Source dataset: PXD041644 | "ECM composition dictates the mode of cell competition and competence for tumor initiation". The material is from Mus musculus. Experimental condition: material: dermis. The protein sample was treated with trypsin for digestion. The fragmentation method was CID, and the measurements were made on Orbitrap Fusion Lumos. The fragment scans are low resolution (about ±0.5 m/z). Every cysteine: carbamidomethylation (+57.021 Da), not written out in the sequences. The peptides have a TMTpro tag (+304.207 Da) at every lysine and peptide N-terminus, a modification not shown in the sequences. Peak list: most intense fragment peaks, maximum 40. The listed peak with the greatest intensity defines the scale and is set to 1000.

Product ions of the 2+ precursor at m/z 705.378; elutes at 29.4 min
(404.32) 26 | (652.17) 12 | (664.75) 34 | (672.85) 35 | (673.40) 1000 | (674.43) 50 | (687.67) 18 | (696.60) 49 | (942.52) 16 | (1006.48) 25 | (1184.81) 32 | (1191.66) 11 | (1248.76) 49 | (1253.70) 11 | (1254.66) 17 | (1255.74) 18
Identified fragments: 1006.48 (y8), 404.32 (b1), 696.60 (prec-H2O^2)
Interpretation: VTM(+15.99)QNLNNR
Conf.: probable
Next best: none in contention
PTMs: oxidation on M3
Observed mass: 1408.741 Da